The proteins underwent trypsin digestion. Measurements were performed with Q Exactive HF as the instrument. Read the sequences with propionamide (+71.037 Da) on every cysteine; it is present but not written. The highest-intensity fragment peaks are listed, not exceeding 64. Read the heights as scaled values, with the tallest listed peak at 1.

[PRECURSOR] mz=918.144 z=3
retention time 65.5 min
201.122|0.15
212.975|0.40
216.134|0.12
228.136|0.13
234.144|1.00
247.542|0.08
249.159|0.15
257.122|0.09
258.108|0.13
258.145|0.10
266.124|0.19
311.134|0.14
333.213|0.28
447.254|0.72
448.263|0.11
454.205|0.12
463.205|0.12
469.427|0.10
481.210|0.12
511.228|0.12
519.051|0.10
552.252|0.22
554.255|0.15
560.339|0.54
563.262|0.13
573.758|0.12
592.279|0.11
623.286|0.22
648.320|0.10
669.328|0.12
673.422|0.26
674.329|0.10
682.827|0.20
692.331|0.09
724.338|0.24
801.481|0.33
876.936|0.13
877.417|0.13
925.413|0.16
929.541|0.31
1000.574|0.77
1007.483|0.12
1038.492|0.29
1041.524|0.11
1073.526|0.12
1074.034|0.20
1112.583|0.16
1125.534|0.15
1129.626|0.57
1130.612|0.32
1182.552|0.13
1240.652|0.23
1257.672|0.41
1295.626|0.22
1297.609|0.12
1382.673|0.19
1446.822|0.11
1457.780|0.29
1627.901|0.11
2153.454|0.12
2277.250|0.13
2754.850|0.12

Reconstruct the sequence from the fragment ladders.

Charge 3+ and m/z 918.144 put the neutral mass of the precursor at 2751.410 Da.

y series (read from the C-terminus; start 19.018, water plus a proton):
y2 234.144: +215.126 = perhaps K + S (order unknown)
y3 333.213: +99.069 = V
y4 447.254: +114.041 = N
y5 560.339: +113.085 = L/I
y6 673.422: +113.083 = L/I
y7 801.481: +128.059 = Q
y8 929.541: +128.060 = Q
y9 1000.574: +71.033 = A
y10 1129.626: +129.052 = E
y11 1257.672: +128.046 = Q
y13 1457.780: +200.108 = perhaps L/I + S, or T + V (order unknown)
y15 1627.901: +170.121 = perhaps A + V, or G + L/I (order unknown)
The last y ion falls 1124.52 short of MH+, which corresponds to a gap, not read here

b ions in order from the N-terminus, measured from a proton (1.007):
b? 266.124: +265.117 = perhaps H + Q (order unknown)
b? 481.210: +215.086 = perhaps N + T, or Q + S (order unknown)
b? 552.252: +71.042 = A
b? 623.286: +71.034 = A
b? 724.338: +101.052 = T
b? 925.413: +201.075 = perhaps N + S (order unknown)
b? 1038.492: +113.079 = L/I
b? 1125.534: +87.042 = S
b? 1182.552: +57.018 = G
b? 1295.626: +113.074 = L/I
b? 1382.673: +87.047 = S

The complement of y 1257.672 lies 113.08 from b 1382.673: L/I

These steps get as far as {265.117}{215.086}AAT{201.075}LSGLSLQEAQQLLNV{215.126}, leaving the gaps open. L = Leu or Ile.

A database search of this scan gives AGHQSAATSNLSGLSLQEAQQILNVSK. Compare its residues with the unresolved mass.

265.117 Da is AGH, whose residues add up to 265.117.
215.086 Da is QS, whose residues add up to 215.091.
201.075 Da is SN, whose residues add up to 201.075.
215.126 Da is SK, whose residues add up to 215.127.
Its calculated mass is 2751.415 Da, and the precursor gives 2751.410.

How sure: high
Fragment assignments:
y2: 234.144
y9: 1000.574
y4: 447.254
y10: 1129.626
y5: 560.339
y11: 1257.672
y7: 801.481
y8: 929.541
y13: 1457.780
b11: 1038.492
y3: 333.213
y6: 673.422
b8: 724.338
y11-NH3: 1240.652
b6: 552.252
b7: 623.286
b14: 1295.626
b15-H2O++: 682.827
b3: 266.124
b15: 1382.673
b10: 925.413
y10-NH3: 1112.583
b12-H2O++: 554.255
int(LS): 201.122
b12: 1125.534
b13: 1182.552
b12++: 563.262
int(QE): 258.108
b18++: 876.936
b5: 481.210
y2-H2O: 216.134
b10-H2O++: 454.205
b10++: 463.205
y15: 1627.901
int(LSG): 258.145
b14++: 648.320
int(QQ): 257.122